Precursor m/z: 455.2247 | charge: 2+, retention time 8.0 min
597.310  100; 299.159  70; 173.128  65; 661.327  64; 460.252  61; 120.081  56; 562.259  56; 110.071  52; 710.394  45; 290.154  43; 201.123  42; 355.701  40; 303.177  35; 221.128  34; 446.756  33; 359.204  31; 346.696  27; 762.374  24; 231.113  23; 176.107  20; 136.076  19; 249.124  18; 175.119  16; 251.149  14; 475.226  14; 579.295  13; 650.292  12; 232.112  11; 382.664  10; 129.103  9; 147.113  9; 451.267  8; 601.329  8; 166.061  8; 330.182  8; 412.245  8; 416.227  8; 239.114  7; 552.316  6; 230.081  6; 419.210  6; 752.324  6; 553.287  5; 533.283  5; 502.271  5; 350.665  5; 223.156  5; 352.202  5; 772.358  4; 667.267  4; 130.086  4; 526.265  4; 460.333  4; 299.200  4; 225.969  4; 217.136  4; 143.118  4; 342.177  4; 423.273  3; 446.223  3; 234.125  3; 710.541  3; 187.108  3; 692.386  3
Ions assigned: {"y1 +R": 175.119, "y2 +Q": 303.177, "y4 +GD": 475.226, "y5 +S": 562.259, "y6 +V": 661.327, "y7 +T": 762.374, "b2 +FT": 249.124, "b2-H2O": 231.113, "b3-H2O": 330.182, "a2": 221.128, "prec-H2O++": 446.223, "immonium F": 120.081}
Top candidate: FTVSGDQR
Certainty: 99%
PTMs: none
Elemental formula: C38H60N12O14
Calculated monoisotopic mass: 908.4352 Da
Intensity explained: 28%
Backbone bonds with an ion: 6 of 7
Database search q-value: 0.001
Observed mass: 908.435 Da
Residues the ladder does not order: G5-D6

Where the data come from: The sample derives from Scophthalmus maximus. Sample details: material: liver lipid droplets; time: 48 hours post-injection; treatment: PBS injection (control). Enzyme: trypsin. The fragmentation method was HCD, and the measurements were made on Q Exactive HF.